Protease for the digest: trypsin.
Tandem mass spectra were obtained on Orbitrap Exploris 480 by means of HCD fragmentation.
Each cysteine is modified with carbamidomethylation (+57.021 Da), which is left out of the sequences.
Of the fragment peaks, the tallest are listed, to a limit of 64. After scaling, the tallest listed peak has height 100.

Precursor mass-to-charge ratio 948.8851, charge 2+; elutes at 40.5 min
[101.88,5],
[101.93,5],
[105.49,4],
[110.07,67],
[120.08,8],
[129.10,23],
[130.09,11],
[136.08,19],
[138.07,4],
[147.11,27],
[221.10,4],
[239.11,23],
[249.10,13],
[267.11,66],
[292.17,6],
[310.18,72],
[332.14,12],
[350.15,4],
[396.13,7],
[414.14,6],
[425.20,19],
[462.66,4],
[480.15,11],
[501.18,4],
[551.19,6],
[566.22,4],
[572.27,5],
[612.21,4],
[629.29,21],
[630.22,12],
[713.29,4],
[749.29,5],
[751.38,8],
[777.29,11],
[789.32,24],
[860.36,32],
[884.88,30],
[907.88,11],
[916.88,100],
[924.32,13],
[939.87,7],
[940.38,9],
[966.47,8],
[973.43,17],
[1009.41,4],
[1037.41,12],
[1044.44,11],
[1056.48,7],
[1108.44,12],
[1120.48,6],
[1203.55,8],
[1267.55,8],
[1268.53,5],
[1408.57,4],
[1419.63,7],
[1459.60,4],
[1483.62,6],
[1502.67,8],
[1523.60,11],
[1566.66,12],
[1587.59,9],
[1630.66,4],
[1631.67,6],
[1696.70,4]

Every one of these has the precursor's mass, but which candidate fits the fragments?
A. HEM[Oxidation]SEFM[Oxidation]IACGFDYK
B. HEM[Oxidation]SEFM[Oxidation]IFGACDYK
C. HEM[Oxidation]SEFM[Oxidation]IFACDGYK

Best fit: A
The matched b and y ions number 21 for A, 19 for B and 18 for C.

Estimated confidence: secure, 99%
What each peak is: 110.07 H immonium | 120.08 F immonium | 129.10 y1-H2O | 130.09 y1-NH3 | 136.08 Y immonium | 147.11 y1 | 239.11 a2 | 249.10 b2-H2O | 267.11 b2 | 292.17 y2-H2O | 310.18 y2 | 350.15 b3-CH4SO | 396.13 b3-H2O | 414.14 b3 | 425.20 y3 | 462.66 b7^2+ | 480.15 int CGFD | 501.18 b4 | 566.22 b5-CH4SO | 572.27 y4 | 612.21 b5-H2O | 629.29 y5 | 630.22 b5 | 713.29 b6-CH4SO | 749.29 a6 | 777.29 b6 | 789.32 y6 | 860.36 y7 | 916.88 p-CH4SO^2+ | 924.32 b7 | 939.87 p-H2O^2+ | 940.38 p-NH3^2+ | 1009.41 a8 | 1037.41 b8 | 1044.44 b9-CH4SO | 1056.48 y9-CH4SO | 1108.44 b9 | 1120.48 y9 | 1203.55 y10-CH4SO | 1267.55 y10 | 1408.57 b12-CH4SO | 1419.63 y12-CH4SO | 1483.62 y12 | 1523.60 b13-CH4SO | 1566.66 y13-CH4SO | 1587.59 b13 | 1630.66 y13 | 1631.67 y13 13C